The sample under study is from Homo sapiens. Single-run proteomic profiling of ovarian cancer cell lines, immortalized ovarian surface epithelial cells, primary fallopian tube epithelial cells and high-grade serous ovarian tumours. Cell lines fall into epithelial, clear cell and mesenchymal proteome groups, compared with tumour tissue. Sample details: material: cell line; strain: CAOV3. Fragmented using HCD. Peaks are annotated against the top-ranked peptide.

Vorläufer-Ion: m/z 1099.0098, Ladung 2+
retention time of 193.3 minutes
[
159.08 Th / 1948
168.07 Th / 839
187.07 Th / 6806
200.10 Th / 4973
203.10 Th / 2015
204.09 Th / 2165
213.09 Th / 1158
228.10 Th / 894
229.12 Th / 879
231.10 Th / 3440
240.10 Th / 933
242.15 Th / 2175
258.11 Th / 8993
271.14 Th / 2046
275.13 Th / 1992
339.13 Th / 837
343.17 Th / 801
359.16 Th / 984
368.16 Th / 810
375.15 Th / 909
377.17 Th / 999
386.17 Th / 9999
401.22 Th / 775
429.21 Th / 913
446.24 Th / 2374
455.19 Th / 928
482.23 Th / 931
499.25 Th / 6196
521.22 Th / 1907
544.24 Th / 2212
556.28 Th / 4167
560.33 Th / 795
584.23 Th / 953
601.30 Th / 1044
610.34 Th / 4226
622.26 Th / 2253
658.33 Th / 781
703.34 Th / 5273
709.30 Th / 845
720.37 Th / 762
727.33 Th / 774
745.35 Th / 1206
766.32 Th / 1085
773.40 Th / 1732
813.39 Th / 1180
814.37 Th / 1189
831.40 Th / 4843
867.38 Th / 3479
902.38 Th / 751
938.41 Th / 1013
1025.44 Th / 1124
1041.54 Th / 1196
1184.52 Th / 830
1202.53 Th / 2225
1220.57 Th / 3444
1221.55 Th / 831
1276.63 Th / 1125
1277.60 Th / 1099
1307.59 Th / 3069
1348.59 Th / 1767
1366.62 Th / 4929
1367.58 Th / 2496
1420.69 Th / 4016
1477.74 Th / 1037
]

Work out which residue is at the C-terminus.
Alanine, A.

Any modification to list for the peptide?
Nope.

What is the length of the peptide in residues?
The peptide is 23 residues long.

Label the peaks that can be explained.
- a2, 159.08
- b2, 187.07
- int AQ, 200.10
- int TE-CO, 203.10
- int TE-H2O, 213.09
- int TE, 231.10
- b3-H2O, 240.10
- int QL, 242.15
- b3, 258.11
- int AAQ, 271.14
- y4-H2O, 359.16
- b4-H2O, 368.16
- int GSTE, 375.15
- y4, 377.17
- b4, 386.17
- int QLGF, 446.24
- b5, 499.25
- y6, 521.22
- b6, 556.28
- int PLMSAT, 601.30
- y7, 622.26
- b7, 703.34
- y8, 709.30
- y9, 766.32
- b8-H2O, 813.39
- b8-NH3, 814.37
- b8, 831.40
- y10, 867.38
- y11, 938.41
- y12, 1025.44
- b10, 1041.54
- y15-H2O, 1348.59
- y15, 1366.62

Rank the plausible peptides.
#1 DAAQLGFQPLMSATGSTGSTEGA | high

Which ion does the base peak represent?
The peak at m/z 386.17 is the ion b4, which here means the first 4 residues (DAAQ), charge 1+.

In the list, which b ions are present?
b2, b3, b4, b5, b6, b7, b8 and b10.

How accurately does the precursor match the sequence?
The calculated m/z comes out at 1099.0075, for an error of +2.1 ppm.

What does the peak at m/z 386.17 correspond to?
At m/z 386.17: b4, corresponding to the first 4 residues (DAAQ), charge 1+.